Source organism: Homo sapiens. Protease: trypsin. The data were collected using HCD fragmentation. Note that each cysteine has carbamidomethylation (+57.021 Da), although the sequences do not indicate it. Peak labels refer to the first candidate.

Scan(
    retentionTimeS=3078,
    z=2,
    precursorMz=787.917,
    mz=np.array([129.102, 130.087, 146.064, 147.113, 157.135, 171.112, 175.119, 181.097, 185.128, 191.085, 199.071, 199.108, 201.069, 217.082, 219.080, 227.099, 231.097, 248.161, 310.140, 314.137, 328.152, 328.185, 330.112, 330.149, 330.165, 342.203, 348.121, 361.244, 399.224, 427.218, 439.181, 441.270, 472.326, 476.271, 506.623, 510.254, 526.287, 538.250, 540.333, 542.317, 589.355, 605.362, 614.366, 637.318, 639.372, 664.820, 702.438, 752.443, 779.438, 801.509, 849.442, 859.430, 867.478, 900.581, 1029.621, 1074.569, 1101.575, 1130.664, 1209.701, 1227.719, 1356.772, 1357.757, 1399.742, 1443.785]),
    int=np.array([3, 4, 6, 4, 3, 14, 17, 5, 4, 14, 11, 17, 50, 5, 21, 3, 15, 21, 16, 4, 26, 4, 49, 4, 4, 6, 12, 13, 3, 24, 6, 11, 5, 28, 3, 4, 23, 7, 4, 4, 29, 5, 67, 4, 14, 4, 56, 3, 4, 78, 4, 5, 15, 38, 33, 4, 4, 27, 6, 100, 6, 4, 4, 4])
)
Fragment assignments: {"y1 +K": 147.113, "y2 +T": 248.161, "y3 +I": 361.244, "y4 +D": 476.271, "y5 +L": 589.355, "y6 +I": 702.438, "y7 +V": 801.509, "y8 +V": 900.581, "y9 +E": 1029.621, "y10 +T": 1130.664, "y11 +P": 1227.719, "y11^2": 614.366, "y12 +E": 1356.772, "y13 +S": 1443.785, "b2 +MS": 219.080, "b3 +E": 348.121, "y1-H2O": 129.102, "y1-NH3": 130.087, "y11-H2O": 1209.701, "y11-H2O^2": 605.362, "b2-H2O": 201.069, "b3-H2O": 330.112, "a2": 191.085, "internal PT-CO": 171.112, "internal PT-H2O": 181.097, "internal SE-H2O": 199.071, "internal PT": 199.108, "internal SE": 217.082, "internal TE": 231.097, "internal EPT-H2O": 310.140, "internal SEP": 314.137, "internal EPT": 328.152, "internal EVV": 328.185, "internal TEV": 330.165, "internal ILD": 342.203, "internal PTEV": 427.218, "internal EVVI": 441.270, "internal PTEVV": 526.287, "internal PTEVVI": 639.372}
Possible sequences: {"MSEPTEVVILDITK": 0.90}
Formula: C69H119N15O24S
Calculated monoisotopic mass: 1573.8273 Da
Bonds covered: 13 of 13
Order not fixed by the main ion series: none